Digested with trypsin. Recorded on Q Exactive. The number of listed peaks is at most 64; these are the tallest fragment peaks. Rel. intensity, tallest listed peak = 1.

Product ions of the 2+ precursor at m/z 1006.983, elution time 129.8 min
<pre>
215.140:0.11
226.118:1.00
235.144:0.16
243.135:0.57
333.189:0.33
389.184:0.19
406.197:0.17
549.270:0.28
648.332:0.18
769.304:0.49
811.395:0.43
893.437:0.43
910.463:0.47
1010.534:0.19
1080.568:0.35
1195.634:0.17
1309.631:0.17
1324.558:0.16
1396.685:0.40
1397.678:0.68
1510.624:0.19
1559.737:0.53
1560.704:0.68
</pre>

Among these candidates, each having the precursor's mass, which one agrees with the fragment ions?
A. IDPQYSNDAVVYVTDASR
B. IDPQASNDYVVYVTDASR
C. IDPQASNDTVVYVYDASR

A, i.e. IDPQYSNDAVVYVTDASR. Matched b and y ions by option: 8 for A, 6 for B and 2 for C.

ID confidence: 99%
Fragment annotation:
y3: 333.19
y6: 648.33
y7: 811.40
y8: 910.46
y10: 1080.57
y12: 1309.63
y13: 1396.69
y14: 1559.74
y8-NH3: 893.44
int PQ: 226.12
int PQY: 389.18